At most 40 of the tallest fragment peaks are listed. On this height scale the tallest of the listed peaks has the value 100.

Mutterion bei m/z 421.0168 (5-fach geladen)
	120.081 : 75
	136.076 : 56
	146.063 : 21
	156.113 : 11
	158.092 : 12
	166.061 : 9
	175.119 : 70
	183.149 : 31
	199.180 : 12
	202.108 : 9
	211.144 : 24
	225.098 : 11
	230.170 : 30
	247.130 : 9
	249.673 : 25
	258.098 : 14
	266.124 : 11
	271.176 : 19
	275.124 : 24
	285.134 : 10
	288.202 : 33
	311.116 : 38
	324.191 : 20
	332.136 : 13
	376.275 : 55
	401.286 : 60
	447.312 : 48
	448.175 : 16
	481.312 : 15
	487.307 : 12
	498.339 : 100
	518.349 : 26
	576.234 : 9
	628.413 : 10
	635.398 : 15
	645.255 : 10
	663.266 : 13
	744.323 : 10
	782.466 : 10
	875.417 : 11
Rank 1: [+42.0106]-MHHQSVLHSGYFHPLLR
Estimated confidence: 0.99
Mods: acetylation on the N-terminus; Molecular formula: C96H141N29O23S; Monoisotopic mass: 2100.0476 Da; Error: +0.0 ppm; Bonds covered: 11 of 16; Protein match: Delta-aminolevulinic acid dehydratase (Alad, P10518); Position in protein: 1-17; Organism: Mus musculus
Fragment ions:
| m/z | ion |
|---|---|
| 120.081 | Imm-F |
| 136.076 | Imm-Y |
| 146.063 | a1 |
| 158.092 | y1-17 |
| 175.119 | y1 |
| 183.149 | int. PL-28 |
| 211.144 | int. PL |
| 225.098 | int. HS |
| 247.130 | int. HH-28 |
| 249.673 | y4^2+ |
| 266.124 | int. HQ |
| 271.176 | y2-17 |
| 275.124 | int. HH |
| 285.134 | int. FH |
| 288.202 | y2 |
| 311.116 | b2 |
| 332.136 | b5^2+ |
| 401.286 | y3 |
| 448.175 | b3 |
| 481.312 | y4-17 |
| 498.339 | y4 |
| 576.234 | b4 |
| 635.398 | y5 |
| 645.255 | b5-18 |
| 663.266 | b5 |
| 744.323 | b6-18 |
| 782.466 | y6 |
| 875.417 | b7 |

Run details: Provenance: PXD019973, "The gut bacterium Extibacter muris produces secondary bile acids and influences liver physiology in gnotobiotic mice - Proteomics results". The sample is from Mus musculus. Peptides were generated by digestion with trypsin. What were the spectra measured on? Q Exactive HF.